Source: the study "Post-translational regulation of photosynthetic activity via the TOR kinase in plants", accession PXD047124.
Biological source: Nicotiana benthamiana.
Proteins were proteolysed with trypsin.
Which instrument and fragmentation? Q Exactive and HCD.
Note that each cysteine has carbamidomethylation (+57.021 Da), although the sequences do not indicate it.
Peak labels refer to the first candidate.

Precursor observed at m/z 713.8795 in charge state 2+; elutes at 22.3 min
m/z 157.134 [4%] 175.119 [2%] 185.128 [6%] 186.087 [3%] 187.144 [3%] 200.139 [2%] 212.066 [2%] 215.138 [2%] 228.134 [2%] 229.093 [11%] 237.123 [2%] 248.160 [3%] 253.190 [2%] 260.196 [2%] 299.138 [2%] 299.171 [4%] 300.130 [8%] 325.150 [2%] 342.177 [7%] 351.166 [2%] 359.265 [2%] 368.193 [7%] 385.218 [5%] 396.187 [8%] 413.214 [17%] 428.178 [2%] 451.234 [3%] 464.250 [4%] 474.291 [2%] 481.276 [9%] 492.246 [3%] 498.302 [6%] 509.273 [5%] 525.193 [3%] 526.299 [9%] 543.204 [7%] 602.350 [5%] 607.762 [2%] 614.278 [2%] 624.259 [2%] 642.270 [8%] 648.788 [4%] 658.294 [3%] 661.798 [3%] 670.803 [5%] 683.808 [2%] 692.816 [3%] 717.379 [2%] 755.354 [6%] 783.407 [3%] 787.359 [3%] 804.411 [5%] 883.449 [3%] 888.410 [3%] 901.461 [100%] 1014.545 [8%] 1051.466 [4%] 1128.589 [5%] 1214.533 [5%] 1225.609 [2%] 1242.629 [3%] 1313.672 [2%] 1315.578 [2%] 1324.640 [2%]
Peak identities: [(157.134, "a_2"), (185.128, "b_2"), (186.087, "internal-AN"), (200.139, "internal-NL-CO"), (228.134, "internal-NL"), (229.093, "internal-NN"), (260.196, "y_2"), (299.171, "b_3"), (300.130, "internal-ANN"), (342.177, "internal-NNL"), (359.265, "y_3"), (385.218, "a_4"), (396.187, "b_4-NH3"), (413.214, "b_4"), (428.178, "internal-PSDQ"), (451.234, "y_8++"), (474.291, "y_4"), (498.302, "a_5"), (509.273, "b_5-NH3"), (526.299, "b_5"), (543.204, "internal-PSDQD"), (602.350, "y_5"), (642.270, "internal-PSDQDV"), (717.379, "y_6"), (804.411, "y_7"), (883.449, "y_8-H2O"), (901.461, "y_8"), (1014.545, "y_9"), (1051.466, "b_10-NH3"), (1128.589, "y_10"), (1225.609, "y_11-NH3"), (1242.629, "y_11"), (1313.672, "y_12")]
Plausible peptides:
* IANNLPSDQDVIK (confidence 0.99)
Mods: none | Chemical formula: C61H103N17O22 | Monoisotopic mass: 1425.7464 Da | Share of listed intensity explained: 74% | Cleavages seen: 11 of 12 | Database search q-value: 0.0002 | Observed mass: 1425.744 Da